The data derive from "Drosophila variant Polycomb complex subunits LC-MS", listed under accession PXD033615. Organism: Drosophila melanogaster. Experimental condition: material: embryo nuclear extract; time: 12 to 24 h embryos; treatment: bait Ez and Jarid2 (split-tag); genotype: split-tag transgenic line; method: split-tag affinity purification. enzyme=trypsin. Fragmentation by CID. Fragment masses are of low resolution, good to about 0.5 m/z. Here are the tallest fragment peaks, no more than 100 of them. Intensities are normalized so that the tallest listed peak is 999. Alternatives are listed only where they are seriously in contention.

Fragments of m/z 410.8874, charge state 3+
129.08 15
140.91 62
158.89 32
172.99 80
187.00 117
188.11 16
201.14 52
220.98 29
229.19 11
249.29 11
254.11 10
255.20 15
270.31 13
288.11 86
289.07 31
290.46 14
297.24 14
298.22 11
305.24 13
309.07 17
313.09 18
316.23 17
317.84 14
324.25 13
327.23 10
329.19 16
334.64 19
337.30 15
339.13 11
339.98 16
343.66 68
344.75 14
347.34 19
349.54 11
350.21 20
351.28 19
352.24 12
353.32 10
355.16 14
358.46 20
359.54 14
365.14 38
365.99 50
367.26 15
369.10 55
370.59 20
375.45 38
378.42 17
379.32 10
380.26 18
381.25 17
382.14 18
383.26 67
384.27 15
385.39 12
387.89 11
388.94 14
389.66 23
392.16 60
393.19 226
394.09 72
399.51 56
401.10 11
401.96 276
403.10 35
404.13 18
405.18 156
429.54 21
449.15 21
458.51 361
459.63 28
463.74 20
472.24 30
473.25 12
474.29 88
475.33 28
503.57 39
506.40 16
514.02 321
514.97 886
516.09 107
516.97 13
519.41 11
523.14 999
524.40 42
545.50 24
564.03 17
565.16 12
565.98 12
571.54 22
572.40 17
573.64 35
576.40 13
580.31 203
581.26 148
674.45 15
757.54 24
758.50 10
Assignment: ADEIKEAWIR (very high)
Modifications: none
Precursor mass error: -0.1 ppm
Matched intensity: 50%
Backbone bonds with an ion: 7 of 9
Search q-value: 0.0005
Protein match: Histone-lysine N-methyltransferase E(z) (E(z), P42124)
Location: 30-39
Taxon: Drosophila melanogaster
Measured neutral mass: 1229.640 Da
Peak assignments: {"187.00": "b2", "288.11": "y2", "343.66": "b6^2+", "393.19": "y6-NH3^2+ or y6-H2O^2+", "401.96": "y6^2+", "405.18": "prec-H2O^3+", "458.51": "y7^2+", "472.24": "b8^2+", "474.29": "y3", "475.33": "y3 isotope", "514.02": "y8-H2O^2+", "523.14": "y8^2+", "580.31": "y9^2+"}